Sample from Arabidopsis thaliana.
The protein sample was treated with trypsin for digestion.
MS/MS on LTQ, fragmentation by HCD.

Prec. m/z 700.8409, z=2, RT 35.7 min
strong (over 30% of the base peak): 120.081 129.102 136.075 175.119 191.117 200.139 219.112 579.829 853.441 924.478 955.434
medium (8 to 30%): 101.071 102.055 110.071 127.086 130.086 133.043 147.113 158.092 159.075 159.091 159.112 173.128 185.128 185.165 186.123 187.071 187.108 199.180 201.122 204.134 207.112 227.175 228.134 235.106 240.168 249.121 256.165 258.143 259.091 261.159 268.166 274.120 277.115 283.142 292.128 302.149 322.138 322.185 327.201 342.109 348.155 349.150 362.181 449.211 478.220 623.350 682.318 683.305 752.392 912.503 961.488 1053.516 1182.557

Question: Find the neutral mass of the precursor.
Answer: First m/z − 1.00728, then × 2: 1399.667 Da.

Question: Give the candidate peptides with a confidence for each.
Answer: AFEEATESTLFR - secure

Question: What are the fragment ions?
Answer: 120.081 -> immonium F; 191.117 -> a2; 175.119 -> y1; 219.112 -> b2; 853.441 -> y7; 924.478 -> y8; 1053.516 -> y9; 623.350 -> y5; 1182.557 -> y10; 752.392 -> y6; 158.092 -> y1-NH3; 102.055 -> immonium E; 322.185 -> y2; 348.155 -> b3

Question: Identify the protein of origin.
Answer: (thale cress) hypothetical protein (AT9943_LOCUS1120, A0A7G2DQG3), residues 215 to 226 (not unique: other genes encoding it, 7).

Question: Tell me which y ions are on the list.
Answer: y1, y2, y5, y6, y7, y8, y9 and y10.